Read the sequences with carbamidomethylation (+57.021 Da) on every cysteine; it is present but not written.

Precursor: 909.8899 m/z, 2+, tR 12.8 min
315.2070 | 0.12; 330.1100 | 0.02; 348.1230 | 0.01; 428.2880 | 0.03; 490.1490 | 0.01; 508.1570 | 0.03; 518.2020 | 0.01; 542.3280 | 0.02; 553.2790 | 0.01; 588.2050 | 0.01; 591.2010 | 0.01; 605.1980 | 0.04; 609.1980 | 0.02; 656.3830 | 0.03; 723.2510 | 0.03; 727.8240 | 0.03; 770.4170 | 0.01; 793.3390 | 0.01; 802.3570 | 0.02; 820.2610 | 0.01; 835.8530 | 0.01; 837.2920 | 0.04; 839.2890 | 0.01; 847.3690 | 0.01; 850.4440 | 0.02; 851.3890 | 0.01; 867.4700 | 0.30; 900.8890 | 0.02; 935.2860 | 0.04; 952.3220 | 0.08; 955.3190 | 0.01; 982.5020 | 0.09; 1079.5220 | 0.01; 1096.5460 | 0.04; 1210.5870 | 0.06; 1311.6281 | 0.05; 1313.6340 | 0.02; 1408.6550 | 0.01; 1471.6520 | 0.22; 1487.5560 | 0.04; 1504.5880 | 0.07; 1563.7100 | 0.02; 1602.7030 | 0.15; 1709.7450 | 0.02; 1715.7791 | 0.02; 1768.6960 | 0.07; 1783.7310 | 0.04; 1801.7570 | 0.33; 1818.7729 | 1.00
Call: DTMCTNNDPNNNLPAK
Match probability: 99%
Modifications: only the fixed ones | Formula: C71H115N23O29S2 | Theoretical neutral mass: 1817.7672 Da | Termini: one end was not made by the enzyme | Order not fixed by the main ion series: D1-T2, P14-K16
Peak annotations:
315.2070 | 0.12 (y(3)); 330.1100 | 0.02 (b(3)-H2O); 348.1230 | 0.01 (b(3)); 428.2880 | 0.03 (y(4)); 490.1490 | 0.01 (b(4)-H2O); 508.1570 | 0.03 (b(4)); 518.2020 | 0.01 (none); 542.3280 | 0.02 (y(5)); 553.2790 | 0.01 (internal PNNNL); 588.2050 | 0.01 (none); 591.2010 | 0.01 (b(5)-H2O); 605.1980 | 0.04 (none); 609.1980 | 0.02 (b(5)); 656.3830 | 0.03 (y(6)); 723.2510 | 0.03 (b(6)); 727.8240 | 0.03 (y(13)-NH3^2); 770.4170 | 0.01 (y(7)); 793.3390 | 0.01 (y(14)-NH3^2); 802.3570 | 0.02 (none); 820.2610 | 0.01 (b(7)-NH3); 835.8530 | 0.01 (none); 837.2920 | 0.04 (b(7)); 839.2890 | 0.01 (none); 847.3690 | 0.01 (none); 850.4440 | 0.02 (y(8)-NH3); 851.3890 | 0.01 (none); 867.4700 | 0.30 (y(8)); 900.8890 | 0.02 (precursor-H2O^2); 935.2860 | 0.04 (b(8)-NH3); 952.3220 | 0.08 (b(8)); 955.3190 | 0.01 (none); 982.5020 | 0.09 (y(9)); 1079.5220 | 0.01 (y(10)-NH3); 1096.5460 | 0.04 (y(10)); 1210.5870 | 0.06 (y(11)); 1311.6281 | 0.05 (y(12)); 1313.6340 | 0.02 (none); 1408.6550 | 0.01 (none); 1471.6520 | 0.22 (y(13)); 1487.5560 | 0.04 (b(13)-NH3); 1504.5880 | 0.07 (b(13)); 1563.7100 | 0.02 (none); 1602.7030 | 0.15 (y(14)); 1709.7450 | 0.02 (none); 1715.7791 | 0.02 (none); 1768.6960 | 0.07 (none); 1783.7310 | 0.04 (none); 1801.7570 | 0.33 (none); 1818.7729 | 1.00 (precursor)

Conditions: The sample was sourced from Phytophthora nicotianae. Recorded for this sample: material: zoospore flagella membrane fraction; time: zoospore stage; medium: V8 liquid medium, then 2% water agar for 7 days, zoospores released in water; extract: membrane-enriched (Mem-PER), SDS-PAGE gel band in-gel tryptic digest. Digestion was done with trypsin. Data were collected on timsTOF Pro.